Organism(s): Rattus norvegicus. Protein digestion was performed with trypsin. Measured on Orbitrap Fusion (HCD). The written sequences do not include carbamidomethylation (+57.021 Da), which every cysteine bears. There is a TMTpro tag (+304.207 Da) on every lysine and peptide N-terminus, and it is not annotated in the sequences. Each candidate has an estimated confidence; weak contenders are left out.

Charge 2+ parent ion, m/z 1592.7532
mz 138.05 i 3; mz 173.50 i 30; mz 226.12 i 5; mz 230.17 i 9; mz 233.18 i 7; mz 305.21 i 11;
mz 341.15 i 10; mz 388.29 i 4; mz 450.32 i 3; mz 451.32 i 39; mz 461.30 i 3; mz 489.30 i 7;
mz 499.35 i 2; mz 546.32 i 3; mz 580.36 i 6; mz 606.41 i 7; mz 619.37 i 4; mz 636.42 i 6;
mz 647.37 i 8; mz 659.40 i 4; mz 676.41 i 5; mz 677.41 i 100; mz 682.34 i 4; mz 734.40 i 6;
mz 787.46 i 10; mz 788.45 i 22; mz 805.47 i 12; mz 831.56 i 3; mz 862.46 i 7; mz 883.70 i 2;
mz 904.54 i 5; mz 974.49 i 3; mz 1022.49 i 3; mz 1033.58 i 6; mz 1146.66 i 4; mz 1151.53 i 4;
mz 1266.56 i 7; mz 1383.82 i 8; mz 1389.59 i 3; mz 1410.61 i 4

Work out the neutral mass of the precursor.
From (m/z − 1.00728) × 2 we get 3183.492 Da.

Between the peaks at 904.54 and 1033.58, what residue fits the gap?
The spacing of 129.04 matches glutamate (E), whose residue mass is 129.04.

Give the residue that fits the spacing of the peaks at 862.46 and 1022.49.
Observed 160.03, residue mass 160.03, matched to cysteine (C) with carbamidomethylation.

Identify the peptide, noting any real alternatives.
PSGTSQCEDGSAGCPQDLEVQPEK, almost certain, 99%

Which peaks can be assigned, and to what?
226.12  internal-PQ
305.21  whole tag
341.15  internal-PQD
451.32  y1
461.30  a2
489.30  b2
546.32  b3
580.36  y2
619.37  a4
647.37  b4
659.40  y3-H2O
677.41  y3
682.34  internal-PQDLEV
734.40  b5
787.46  y4-H2O
788.45  y4-NH3
805.47  y4
862.46  b6
904.54  y5
1022.49  b7
1033.58  y6
1146.66  y7
1151.53  b8
1266.56  b9
1410.61  b11

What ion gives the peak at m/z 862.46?
Ion: b6. m/z: 862.46. Corresponds to the first 6 residues (PSGTSQ), charge 1+.